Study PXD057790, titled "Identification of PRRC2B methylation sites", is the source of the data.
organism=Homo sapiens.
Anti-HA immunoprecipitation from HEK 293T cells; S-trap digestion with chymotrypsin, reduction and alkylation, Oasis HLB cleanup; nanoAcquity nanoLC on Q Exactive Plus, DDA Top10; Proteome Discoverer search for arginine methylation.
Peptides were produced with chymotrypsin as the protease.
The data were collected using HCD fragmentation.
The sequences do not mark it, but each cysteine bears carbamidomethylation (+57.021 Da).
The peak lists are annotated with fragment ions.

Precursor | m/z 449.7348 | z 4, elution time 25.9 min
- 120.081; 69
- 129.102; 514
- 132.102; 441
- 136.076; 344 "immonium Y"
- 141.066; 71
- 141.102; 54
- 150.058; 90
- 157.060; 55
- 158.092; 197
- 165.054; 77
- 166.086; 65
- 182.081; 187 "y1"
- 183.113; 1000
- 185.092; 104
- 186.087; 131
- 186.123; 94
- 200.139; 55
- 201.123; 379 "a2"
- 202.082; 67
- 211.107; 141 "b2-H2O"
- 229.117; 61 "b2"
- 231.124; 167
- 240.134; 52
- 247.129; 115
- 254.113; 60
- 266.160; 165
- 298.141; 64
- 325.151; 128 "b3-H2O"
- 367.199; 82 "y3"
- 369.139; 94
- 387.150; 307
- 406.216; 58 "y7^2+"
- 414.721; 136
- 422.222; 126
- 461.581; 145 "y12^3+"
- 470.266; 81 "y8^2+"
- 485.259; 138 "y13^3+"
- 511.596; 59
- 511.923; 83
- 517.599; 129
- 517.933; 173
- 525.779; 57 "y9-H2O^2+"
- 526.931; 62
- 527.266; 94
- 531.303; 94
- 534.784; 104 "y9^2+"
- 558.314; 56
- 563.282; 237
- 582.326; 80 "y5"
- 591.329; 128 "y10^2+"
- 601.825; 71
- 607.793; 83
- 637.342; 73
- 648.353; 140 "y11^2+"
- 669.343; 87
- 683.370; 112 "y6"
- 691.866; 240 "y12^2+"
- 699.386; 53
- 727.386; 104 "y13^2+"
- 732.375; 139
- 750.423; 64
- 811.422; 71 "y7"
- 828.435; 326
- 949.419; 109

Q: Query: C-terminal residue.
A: Y, that is, tyrosine.

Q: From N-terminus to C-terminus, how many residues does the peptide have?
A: It has 16 residues.

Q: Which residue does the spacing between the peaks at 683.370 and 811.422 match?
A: The residue mass of glutamine (Q) is 128.059, which matches the gap of 128.052.

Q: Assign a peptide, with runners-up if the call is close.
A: {"EVNASNLEKQTSKGKY": "99%"}

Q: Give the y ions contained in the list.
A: y1, y3, y5, y6, y7, y8, y9, y10, y11, y12 and y13.

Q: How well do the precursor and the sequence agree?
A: Calculated m/z 449.7351 implies an error of -0.6 ppm.

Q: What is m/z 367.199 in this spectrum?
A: The ion at m/z 367.199 is y3, corresponding to the last 3 residues (GKY), charge 1+.